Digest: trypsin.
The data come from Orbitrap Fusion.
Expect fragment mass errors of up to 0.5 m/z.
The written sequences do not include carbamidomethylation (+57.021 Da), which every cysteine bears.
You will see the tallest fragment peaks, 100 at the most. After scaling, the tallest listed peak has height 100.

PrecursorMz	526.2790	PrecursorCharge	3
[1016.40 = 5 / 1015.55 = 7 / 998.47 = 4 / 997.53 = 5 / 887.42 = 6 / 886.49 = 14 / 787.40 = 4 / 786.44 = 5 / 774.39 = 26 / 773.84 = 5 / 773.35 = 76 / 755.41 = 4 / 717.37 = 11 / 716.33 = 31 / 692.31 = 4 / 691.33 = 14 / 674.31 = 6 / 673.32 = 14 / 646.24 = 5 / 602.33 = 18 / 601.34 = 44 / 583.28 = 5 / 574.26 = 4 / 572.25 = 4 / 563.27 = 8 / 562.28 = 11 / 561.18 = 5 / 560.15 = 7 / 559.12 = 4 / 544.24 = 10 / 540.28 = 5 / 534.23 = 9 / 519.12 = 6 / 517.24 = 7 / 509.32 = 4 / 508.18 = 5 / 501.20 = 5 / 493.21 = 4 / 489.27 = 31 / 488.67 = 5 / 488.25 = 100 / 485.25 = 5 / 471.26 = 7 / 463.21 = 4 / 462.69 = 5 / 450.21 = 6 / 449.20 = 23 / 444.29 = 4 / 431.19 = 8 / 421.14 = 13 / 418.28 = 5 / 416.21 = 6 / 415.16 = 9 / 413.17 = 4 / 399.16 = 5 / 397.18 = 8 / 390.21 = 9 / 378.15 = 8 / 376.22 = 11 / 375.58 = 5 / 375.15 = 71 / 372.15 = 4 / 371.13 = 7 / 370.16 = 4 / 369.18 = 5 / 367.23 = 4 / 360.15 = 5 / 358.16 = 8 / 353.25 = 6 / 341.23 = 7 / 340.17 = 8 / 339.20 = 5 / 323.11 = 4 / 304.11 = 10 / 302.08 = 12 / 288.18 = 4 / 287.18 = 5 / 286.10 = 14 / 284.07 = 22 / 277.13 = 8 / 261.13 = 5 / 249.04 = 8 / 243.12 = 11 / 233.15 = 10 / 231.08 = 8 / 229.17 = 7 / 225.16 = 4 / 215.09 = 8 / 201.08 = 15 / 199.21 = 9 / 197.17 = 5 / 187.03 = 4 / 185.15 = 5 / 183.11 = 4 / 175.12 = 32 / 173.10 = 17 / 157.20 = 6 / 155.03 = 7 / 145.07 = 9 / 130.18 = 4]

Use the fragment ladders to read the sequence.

With a charge of 3+, the precursor at m/z 526.2790 amounts to 1575.815 Da as a neutral molecule.

y series, read from the C-terminus, beginning at water plus a proton (19.018):
y1 175.12: +156.10 = R
y2 304.11: +128.99 = E
y3 375.15: +71.04 = A
y4 488.25: +113.10 = L/I
y5 601.34: +113.09 = L/I
y6 716.33: +114.99 = D
y7 773.35: +57.02 = G
y8 886.49: +113.14 = L/I
y9 1015.55: +129.06 = E
Step from the final y ion to the whole peptide (MH+): 561.27 = residues not identified by this step

b fragments, read from the N-terminus, starting with one proton (1.007):
b2 173.10: +172.09 = perhaps A + T, or D + G (order unknown)
b3 302.08: +128.98 = E
b4 449.20: +147.12 = F
b5 562.28: +113.08 = L/I
b6 691.33: +129.05 = E

So far the sequence reads <gap 172.09>EFLELGDLLAER, with masses in place of the unread parts. L is written for L/I.

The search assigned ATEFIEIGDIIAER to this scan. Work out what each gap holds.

172.09: AT, 172.085 by calculation
Its calculated mass is 1575.814 Da, and the precursor gives 1575.815.

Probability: 99%
Peaks accounted for: 145.07 a2 | 155.03 b2-H2O | 173.10 b2 | 175.12 y1 | 284.07 b3-H2O | 286.10 y2-H2O | 302.08 b3 | 304.11 y2 | 358.16 y3-NH3 | 375.15 y3 | 431.19 b4-H2O or b8 2+ | 449.20 b4 | 450.21 b4 M+1 | 471.26 y4-NH3 | 488.25 y4 | 534.23 a5 | 544.24 b5-H2O | 562.28 b5 | 601.34 y5 | 602.33 y5 M+1 | 673.32 b6-H2O | 674.31 b6-H2O M+1 | 691.33 b6 | 692.31 b6 M+1 | 716.33 y6 | 717.37 y6 M+1 | 773.35 y7 | 886.49 y8 | 887.42 y8 M+1 | 1015.55 y9 | 1016.40 y9 M+1